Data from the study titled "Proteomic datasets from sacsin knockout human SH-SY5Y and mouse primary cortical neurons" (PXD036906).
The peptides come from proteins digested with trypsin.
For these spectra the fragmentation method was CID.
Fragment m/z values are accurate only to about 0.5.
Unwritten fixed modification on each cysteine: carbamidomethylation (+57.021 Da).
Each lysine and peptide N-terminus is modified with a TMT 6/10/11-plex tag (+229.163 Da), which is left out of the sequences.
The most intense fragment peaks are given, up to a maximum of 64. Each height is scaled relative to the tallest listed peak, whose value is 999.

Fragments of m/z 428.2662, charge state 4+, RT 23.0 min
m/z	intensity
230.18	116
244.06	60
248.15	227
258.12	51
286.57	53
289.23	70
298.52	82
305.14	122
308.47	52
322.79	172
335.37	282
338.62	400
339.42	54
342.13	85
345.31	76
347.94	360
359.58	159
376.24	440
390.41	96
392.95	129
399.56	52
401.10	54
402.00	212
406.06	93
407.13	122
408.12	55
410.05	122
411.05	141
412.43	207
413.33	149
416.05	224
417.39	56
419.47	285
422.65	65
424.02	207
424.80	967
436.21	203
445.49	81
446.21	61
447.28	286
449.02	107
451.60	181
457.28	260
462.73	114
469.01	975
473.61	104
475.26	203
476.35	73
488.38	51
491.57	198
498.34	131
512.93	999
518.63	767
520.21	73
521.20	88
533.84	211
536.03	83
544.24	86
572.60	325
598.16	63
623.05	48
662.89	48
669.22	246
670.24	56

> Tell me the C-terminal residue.
That is lysine (K).

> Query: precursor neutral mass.
The expression (m/z − 1.00728) × 4 evaluates to 1709.036 Da.

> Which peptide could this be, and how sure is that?
#1 REELRQPPVK - 0.99

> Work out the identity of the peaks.
258.12 = b2++, 322.79 = b3++, 347.94 = b6+++, 376.24 = y1, 424.02 = prec-H2O++++, 457.28 = b5++ or y2-H2O, 475.26 = y2, 476.35 = y2 isotope, 521.20 = b6++, 533.84 = y7++, 572.60 = y3, 662.89 = y9++, 669.22 = y4, 670.24 = y4 isotope

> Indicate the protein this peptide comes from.
DDB1- and CUL4-associated factor 6 (Dcaf6, Q9DC22), residues 299 to 308.

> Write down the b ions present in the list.
b2, b3 and b6.

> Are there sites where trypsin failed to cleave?
Yes; the enzyme missed 2, after R1 and R5.

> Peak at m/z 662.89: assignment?
For m/z 662.89, the assignment is y9++: the last 9 residues (EELRQPPVK), charge 2+.